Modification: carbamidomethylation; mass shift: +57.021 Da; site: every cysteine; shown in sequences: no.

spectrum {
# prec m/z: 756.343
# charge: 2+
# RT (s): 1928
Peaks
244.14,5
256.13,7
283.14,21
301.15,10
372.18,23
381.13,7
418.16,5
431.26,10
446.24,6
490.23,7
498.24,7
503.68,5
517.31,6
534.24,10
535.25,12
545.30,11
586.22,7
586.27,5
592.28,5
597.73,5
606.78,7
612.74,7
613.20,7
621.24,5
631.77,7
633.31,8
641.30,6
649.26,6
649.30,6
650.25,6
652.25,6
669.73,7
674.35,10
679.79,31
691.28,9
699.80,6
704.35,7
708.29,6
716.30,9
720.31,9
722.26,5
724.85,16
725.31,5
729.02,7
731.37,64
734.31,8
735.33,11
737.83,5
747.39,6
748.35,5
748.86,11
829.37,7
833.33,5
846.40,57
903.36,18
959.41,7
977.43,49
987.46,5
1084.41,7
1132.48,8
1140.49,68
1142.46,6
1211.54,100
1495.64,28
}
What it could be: {"NSVAYMDGENGNLK": "99%"}
Chemical formula: C62H98N18O24S | Calculated mass: 1510.6722 Da | Intensity explained: 54% | Bonds covered: 8 of 13 | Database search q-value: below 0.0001
Fragment ions: 1211.54 (y11), 1140.49 (y10), 731.37 (y7), 846.40 (y8), 977.43 (y9), 372.18 (b4), 283.14 (b3-H2O), 535.25 (b5), 545.30 (y5), 674.35 (y6), 431.26 (y4), 301.15 (b3), 829.37 (y8-NH3), 959.41 (y9-H2O), 649.26 (b6-NH3)

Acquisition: Proteolysis was carried out with trypsin. MS used: timsTOF Pro.